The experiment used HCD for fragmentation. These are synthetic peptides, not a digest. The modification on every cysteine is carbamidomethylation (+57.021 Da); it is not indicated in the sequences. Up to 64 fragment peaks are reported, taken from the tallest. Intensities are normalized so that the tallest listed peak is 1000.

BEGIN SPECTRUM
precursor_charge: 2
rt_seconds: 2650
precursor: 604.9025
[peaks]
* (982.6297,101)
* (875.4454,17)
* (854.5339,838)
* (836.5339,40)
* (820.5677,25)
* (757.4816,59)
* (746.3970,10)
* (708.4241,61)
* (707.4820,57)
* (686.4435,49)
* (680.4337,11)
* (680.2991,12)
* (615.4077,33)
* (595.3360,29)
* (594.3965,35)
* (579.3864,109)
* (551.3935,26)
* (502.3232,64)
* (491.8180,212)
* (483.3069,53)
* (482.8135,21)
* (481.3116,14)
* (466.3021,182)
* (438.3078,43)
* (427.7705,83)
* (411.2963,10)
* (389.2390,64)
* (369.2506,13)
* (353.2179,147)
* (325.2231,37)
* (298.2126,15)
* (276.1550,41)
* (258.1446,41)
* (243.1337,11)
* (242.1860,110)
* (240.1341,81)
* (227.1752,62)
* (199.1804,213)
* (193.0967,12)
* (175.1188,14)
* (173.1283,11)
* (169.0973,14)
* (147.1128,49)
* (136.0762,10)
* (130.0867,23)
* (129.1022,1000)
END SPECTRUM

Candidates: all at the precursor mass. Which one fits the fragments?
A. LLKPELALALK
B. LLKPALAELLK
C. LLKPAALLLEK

It is C, LLKPAALLLEK. How many b and y ions match? 7 for A, 11 for B and 15 for C.

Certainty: 0.99
Marked peaks:
129.10 y1-H2O
130.09 y1-NH3
147.11 y1
169.10 PA internal
199.18 a2
227.18 b2
240.13 PAA internal
242.19 LK internal
243.13 LE internal
258.14 y2-H2O
276.16 y2
298.21 ALL internal
353.22 PAAL internal
369.25 AALL internal
389.24 y3
411.30 ALLL internal
427.77 y8^2
466.30 PAALL internal
482.81 y9-H2O^2
483.31 y9-NH3^2
491.82 y9^2
502.32 y4
579.39 PAALLL internal
594.40 b6
615.41 y5
686.44 y6
707.48 b7
757.48 y7
820.57 b8
854.53 y8
982.63 y9